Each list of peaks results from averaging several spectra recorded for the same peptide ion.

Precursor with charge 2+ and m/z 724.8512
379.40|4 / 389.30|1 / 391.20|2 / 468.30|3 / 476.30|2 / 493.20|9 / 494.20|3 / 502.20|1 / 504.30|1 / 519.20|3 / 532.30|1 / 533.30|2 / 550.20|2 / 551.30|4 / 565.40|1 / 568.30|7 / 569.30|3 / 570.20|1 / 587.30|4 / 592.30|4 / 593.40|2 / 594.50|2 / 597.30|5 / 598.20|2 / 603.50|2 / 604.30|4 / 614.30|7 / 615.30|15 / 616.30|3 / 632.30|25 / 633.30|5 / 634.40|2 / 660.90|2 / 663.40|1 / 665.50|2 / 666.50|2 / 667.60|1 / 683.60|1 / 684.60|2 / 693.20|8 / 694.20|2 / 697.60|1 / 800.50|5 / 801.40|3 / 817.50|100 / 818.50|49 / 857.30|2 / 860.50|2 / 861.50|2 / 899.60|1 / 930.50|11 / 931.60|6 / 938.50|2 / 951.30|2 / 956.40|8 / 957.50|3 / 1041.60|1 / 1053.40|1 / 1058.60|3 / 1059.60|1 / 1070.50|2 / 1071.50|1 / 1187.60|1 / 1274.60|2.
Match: AGDM(ox)QLPQVNGFR - 0.99
PTMs: oxidation on M4; Chemical formula: C61H97N19O20S; Matched intensity: 76%; Backbone bonds with an ion: 8 of 12; Source protein: Copper-exporting P-type ATPase (copA, Q59385); Protein positions: 572-584; Taxon: Escherichia coli; Stretches of unproven order: A1-G2, P7-Q8, G11-R13
Annotated peaks: y3 = 379.40, y4 = 493.20, y5 = 592.30, y7 = 817.50, y8 = 930.50, y9 = 1058.60, y10^2 = 603.50, y11^2 = 660.90, b5 = 519.20, b6 = 632.30, b9 = 956.40, y7-17 = 800.50, b6-18 = 614.30, b6-17 = 615.30, a6 = 604.30, y4 13C = 494.20, y5 13C = 593.40, b6-17 13C = 616.30, b6 13C = 633.30, y7-17 13C = 801.40, y7 13C = 818.50, y8 13C = 931.60, b9 13C = 957.50, y9 13C = 1059.60

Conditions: The sample was taken from Escherichia coli. Fragmentation method: CID. Fragments were measured at unit resolution, so match them within 0.5 m/z.